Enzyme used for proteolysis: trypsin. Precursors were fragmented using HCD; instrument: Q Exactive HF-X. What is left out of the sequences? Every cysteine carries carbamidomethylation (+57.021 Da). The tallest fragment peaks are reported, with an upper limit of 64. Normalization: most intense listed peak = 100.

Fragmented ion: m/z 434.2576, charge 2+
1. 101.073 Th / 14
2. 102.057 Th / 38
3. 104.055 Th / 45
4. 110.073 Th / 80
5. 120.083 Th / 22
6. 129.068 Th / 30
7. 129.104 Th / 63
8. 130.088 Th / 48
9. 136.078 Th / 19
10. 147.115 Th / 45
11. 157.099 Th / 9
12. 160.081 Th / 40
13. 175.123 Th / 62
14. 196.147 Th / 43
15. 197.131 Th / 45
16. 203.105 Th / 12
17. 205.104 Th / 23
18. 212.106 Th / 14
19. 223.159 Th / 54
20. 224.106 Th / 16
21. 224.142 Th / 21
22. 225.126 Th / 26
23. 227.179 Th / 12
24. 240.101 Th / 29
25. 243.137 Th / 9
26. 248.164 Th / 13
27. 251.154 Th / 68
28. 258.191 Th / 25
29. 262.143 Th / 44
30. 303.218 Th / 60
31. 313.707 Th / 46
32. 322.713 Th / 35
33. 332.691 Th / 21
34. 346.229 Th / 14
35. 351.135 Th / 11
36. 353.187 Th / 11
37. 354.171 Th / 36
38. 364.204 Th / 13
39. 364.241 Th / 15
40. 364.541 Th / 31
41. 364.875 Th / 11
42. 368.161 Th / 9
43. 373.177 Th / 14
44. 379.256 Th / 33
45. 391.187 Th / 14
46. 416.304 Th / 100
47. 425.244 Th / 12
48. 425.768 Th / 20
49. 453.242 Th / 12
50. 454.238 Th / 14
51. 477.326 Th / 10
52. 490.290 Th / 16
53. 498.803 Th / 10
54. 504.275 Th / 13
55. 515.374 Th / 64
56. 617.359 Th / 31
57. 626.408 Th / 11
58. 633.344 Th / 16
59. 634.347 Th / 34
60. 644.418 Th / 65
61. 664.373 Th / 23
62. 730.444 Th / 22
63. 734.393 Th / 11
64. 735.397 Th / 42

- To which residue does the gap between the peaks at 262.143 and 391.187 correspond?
  The gap amounts to 129.044; the matching residue is glutamate (E) at residue mass 129.043.

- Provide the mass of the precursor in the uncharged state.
  Computed: 866.501 Da. Method: (m/z − 1.00728) × 2.

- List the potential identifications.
  HLIIEDK, 99%

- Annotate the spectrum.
  102.06: immonium E
110.07: immonium H
129.10: y1-H2O
130.09: y1-NH3
147.12: y1
223.16: a2
251.15: b2
262.14: y2
346.23: b3-H2O
364.24: b3
373.18: y3-H2O
391.19: y3
477.33: b4
504.28: y4
617.36: y5
730.44: y6

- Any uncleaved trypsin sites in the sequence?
  No, none.

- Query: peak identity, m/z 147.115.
  m/z 147.115 is labelled y1, which refers to the last residue (K), charge 1+.

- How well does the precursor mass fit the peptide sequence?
  The error is +16.7 ppm, given a calculated m/z of 434.2504.

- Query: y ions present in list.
  y1, y2, y3, y4, y5 and y6.